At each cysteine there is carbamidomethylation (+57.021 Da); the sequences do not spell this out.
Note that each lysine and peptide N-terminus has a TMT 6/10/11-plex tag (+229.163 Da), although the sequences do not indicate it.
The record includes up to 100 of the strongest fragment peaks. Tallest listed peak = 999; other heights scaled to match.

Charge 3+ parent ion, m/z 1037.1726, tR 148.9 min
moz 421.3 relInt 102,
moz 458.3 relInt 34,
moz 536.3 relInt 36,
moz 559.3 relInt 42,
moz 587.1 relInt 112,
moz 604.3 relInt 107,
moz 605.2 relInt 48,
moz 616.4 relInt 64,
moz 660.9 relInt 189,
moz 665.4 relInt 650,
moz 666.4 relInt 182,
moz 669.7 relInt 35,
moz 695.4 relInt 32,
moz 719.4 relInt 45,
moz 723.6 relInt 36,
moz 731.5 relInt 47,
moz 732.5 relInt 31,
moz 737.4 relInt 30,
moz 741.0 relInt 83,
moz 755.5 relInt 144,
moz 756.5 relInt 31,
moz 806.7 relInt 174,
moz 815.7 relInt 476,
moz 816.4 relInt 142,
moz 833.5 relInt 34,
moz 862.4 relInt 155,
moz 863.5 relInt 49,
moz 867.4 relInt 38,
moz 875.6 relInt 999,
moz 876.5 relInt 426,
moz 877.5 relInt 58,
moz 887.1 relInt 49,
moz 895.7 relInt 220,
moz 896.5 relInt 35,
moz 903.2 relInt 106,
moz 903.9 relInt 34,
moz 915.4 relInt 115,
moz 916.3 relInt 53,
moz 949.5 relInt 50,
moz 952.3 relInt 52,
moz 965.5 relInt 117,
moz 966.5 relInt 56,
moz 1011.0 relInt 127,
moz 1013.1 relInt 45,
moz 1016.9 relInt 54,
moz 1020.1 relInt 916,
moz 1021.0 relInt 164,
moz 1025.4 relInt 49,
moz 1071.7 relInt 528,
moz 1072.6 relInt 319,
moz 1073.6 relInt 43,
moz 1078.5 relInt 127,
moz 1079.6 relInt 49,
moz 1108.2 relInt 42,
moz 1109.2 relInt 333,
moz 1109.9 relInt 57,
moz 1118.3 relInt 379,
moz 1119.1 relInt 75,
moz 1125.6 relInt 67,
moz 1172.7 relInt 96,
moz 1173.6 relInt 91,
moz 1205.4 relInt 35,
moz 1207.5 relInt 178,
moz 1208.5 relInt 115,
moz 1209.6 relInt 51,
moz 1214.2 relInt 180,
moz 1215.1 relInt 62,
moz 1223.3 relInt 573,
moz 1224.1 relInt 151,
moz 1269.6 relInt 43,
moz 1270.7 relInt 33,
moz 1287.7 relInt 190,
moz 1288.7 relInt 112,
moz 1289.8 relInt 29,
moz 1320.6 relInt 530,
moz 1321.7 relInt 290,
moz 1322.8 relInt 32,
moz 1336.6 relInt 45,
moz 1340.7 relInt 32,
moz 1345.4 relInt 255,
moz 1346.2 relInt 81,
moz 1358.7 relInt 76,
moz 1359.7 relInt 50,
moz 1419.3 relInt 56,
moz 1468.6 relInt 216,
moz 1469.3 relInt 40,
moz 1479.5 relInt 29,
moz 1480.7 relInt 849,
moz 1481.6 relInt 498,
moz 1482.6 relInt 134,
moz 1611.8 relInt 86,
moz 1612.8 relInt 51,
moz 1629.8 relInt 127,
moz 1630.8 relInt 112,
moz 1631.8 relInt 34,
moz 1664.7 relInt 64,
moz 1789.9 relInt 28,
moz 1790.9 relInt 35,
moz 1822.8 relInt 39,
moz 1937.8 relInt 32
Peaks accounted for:
m/z 421.3: y3 +FVR
m/z 665.4: y5 +PF
m/z 875.6: y7 +PL
m/z 1071.7: y9 +PV
m/z 536.3: y9(2+)
m/z 1172.7: y10 +T
m/z 587.1: y10(2+)
m/z 1287.7: y11 +D
m/z 1358.7: y12 +A
m/z 723.6: y13(2+) +S
m/z 1629.8: y15 +PS
m/z 815.7: y15(2+)
m/z 1789.9: y16 +C
m/z 895.7: y16(2+)
m/z 616.4: b4
m/z 731.5: b5 +D
m/z 862.4: b6 +M
m/z 949.5: b7 +S
m/z 1078.5: b8 +E
m/z 1207.5: b9 +E
m/z 604.3: b9(2+)
m/z 1320.6: b10 +L
m/z 660.9: b10(2+)
m/z 1480.7: b11 +C
m/z 741.0: b11(2+)
m/z 1664.7: b13 +PS
m/z 1822.8: b15 +SA
m/z 1937.8: b16 +D
m/z 1020.1: b17(2+) +T
m/z 1118.3: b19(2+) +PV
m/z 1223.3: b21(2+) +PL
m/z 1345.4: b23(2+) +PF
m/z 1468.6: b25(2+) +FV
m/z 1340.7: y12-H2O
m/z 806.7: y15-H2O(2+)
m/z 867.4: b14-H2O(2+)
m/z 903.2: b15-H2O(2+)
m/z 1011.0: b17-H2O(2+)
m/z 1109.2: b19-H2O(2+)
m/z 1214.2: b21-H2O(2+)
m/z 666.4: y5 M+1
m/z 863.5: b6 M+1
m/z 1072.6: y9 M+1
m/z 1079.6: b8 M+1
m/z 1208.5: b9 M+1
m/z 1288.7: y11 M+1
m/z 1321.7: b10 M+1
m/z 1359.7: y12 M+1
m/z 1481.6: b11 M+1
m/z 1630.8: y15 M+1
m/z 1790.9: y16 M+1
Proposed sequence: DSLADMSEELCPSSADTPVPLPFFVR
Confidence: 99%
Modified residues: only the fixed ones; Mass error: -0.9 ppm; Share of listed intensity explained: 77%; Organism: Homo sapiens; Observed mass: 3108.496 Da

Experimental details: Derived from Homo sapiens. Protease used: trypsin. Instrument = Orbitrap Fusion Lumos; fragmentation = CID. Fragments were measured at unit resolution, so match them within 0.5 m/z.